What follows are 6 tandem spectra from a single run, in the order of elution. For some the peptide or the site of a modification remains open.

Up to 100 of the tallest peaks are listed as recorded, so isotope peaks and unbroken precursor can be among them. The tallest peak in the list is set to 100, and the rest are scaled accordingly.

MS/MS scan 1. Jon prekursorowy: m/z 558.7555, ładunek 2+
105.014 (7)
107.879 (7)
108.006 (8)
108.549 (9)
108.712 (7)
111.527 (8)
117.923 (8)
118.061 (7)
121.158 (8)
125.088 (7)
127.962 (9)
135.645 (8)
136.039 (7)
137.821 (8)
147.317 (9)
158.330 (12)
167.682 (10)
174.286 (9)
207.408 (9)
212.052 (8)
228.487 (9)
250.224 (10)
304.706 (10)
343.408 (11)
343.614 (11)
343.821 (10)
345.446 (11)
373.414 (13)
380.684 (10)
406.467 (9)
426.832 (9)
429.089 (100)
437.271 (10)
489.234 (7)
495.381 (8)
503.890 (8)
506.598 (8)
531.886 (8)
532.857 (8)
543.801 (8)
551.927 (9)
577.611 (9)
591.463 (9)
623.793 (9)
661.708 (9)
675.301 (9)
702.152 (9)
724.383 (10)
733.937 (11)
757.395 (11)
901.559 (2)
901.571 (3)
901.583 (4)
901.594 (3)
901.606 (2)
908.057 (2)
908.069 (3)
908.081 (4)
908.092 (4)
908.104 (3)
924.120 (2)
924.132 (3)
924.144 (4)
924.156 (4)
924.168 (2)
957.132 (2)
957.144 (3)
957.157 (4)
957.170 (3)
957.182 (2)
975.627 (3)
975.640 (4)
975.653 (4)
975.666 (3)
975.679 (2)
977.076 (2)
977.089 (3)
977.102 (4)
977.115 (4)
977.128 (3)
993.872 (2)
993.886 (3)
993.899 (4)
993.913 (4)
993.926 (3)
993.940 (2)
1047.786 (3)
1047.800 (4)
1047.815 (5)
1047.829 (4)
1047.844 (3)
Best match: unknown

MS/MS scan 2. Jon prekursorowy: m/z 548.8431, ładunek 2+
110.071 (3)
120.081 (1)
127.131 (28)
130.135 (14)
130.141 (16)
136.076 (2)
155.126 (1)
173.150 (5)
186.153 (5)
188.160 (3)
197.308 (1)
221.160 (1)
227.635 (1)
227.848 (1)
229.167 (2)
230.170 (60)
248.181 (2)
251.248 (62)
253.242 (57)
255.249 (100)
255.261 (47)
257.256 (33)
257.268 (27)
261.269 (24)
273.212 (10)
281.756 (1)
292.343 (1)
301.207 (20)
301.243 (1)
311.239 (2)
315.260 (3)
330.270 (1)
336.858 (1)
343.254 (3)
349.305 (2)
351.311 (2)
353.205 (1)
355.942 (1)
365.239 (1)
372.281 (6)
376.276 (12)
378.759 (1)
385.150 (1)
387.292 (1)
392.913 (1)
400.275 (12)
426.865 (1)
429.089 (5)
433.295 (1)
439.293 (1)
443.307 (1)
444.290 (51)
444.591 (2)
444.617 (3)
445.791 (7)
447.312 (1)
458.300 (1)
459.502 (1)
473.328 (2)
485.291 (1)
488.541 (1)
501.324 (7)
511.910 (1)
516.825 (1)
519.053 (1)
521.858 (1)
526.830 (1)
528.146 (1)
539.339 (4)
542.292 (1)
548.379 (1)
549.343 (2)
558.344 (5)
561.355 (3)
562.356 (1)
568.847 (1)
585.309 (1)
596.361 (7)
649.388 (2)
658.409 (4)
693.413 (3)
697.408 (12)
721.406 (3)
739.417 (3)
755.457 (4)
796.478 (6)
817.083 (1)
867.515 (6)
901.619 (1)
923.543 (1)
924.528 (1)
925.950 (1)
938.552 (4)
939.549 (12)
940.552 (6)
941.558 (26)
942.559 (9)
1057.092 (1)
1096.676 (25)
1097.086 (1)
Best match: no confident match

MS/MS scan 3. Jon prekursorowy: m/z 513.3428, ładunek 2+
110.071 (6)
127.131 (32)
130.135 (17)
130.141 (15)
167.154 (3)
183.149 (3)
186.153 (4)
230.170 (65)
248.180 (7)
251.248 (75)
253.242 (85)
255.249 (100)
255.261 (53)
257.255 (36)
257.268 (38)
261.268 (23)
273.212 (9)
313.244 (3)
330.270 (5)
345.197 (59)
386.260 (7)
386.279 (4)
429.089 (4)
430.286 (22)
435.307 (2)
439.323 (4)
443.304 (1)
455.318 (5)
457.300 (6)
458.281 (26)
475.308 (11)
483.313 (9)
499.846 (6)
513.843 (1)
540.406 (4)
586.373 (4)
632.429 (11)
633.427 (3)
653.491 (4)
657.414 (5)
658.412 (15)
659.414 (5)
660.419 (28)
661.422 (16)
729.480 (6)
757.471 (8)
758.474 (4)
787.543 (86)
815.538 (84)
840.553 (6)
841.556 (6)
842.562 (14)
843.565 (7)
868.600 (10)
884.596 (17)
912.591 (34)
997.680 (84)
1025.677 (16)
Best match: unassigned

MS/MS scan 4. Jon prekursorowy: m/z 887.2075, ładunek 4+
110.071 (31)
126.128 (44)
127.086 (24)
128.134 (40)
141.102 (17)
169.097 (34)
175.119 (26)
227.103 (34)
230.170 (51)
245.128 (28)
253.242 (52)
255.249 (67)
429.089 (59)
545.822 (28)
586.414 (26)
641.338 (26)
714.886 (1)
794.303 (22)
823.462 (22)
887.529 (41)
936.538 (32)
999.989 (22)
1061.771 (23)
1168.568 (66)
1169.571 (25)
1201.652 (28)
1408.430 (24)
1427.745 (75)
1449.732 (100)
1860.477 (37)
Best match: [TMT6plex]-IHQSQIHQPEPESQEVPALPFVTSFWER, strong, 90%
Formula: C159[13C]4H242N41[15N]O47
Annotated peaks:
| m/z | ion |
|---|---|
| 110.07 | imm H |
| 126.13 | reporter |
| 128.13 | reporter |
| 141.10 | int(PA-CO) |
| 169.10 | int(PA) |
| 175.12 | y1 |
| 230.17 | tag ion |
| 245.13 | int(PF) |
| 641.34 | y10^2 |
| 823.46 | b5 |
| 936.54 | b6 |
| 1168.57 | y9 |
| 1169.57 | y9+i |
| 1201.65 | b8 |
| 1427.75 | b10 |
| 1449.73 | y12 |

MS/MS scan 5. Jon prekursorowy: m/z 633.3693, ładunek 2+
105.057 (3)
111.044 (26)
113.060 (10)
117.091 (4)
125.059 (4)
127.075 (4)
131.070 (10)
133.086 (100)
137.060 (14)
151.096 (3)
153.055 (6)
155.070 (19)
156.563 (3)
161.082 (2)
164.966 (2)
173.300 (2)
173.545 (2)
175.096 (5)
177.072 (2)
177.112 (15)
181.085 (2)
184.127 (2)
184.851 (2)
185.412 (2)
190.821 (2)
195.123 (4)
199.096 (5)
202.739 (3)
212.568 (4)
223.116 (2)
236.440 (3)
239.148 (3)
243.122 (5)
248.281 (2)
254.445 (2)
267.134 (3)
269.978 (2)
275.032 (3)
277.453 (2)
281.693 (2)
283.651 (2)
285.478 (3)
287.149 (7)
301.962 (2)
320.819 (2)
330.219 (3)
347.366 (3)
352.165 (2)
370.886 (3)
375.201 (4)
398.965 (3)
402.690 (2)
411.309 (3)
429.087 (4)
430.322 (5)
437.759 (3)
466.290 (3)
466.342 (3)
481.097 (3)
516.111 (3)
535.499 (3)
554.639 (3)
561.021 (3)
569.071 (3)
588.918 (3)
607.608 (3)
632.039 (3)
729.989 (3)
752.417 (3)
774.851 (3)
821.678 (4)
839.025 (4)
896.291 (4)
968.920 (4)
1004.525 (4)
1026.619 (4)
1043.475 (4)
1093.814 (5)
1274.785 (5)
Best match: unassigned

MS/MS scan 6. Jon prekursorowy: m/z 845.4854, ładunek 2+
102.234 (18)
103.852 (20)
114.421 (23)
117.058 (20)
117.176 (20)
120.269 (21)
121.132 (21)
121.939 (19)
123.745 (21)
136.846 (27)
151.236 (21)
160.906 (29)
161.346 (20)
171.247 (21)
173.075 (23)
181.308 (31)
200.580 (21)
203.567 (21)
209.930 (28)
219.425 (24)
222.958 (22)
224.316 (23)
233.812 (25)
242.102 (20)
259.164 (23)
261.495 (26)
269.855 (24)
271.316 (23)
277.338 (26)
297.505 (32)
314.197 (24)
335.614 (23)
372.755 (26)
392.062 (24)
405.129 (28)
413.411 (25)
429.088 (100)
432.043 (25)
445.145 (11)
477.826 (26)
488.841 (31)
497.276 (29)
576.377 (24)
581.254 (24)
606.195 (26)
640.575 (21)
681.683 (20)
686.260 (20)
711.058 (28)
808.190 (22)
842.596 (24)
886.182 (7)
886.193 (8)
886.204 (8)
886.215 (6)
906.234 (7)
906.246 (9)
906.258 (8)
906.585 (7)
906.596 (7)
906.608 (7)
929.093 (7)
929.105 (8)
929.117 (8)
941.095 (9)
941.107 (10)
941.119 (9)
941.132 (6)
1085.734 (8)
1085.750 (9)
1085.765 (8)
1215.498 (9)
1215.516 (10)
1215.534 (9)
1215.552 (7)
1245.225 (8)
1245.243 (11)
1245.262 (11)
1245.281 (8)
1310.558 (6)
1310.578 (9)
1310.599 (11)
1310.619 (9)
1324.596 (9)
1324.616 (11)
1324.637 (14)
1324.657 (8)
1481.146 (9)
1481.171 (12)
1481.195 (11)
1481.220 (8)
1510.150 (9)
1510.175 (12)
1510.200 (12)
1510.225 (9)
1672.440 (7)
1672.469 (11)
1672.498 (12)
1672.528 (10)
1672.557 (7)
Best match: not identified

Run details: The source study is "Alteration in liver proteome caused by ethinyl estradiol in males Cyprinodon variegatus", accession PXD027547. Sample from Cyprinodon variegatus. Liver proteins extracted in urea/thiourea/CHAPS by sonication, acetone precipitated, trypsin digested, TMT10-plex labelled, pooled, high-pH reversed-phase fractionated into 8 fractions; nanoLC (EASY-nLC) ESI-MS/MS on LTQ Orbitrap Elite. Peptides were generated by digestion with trypsin. What were the spectra measured on? LTQ Orbitrap Elite.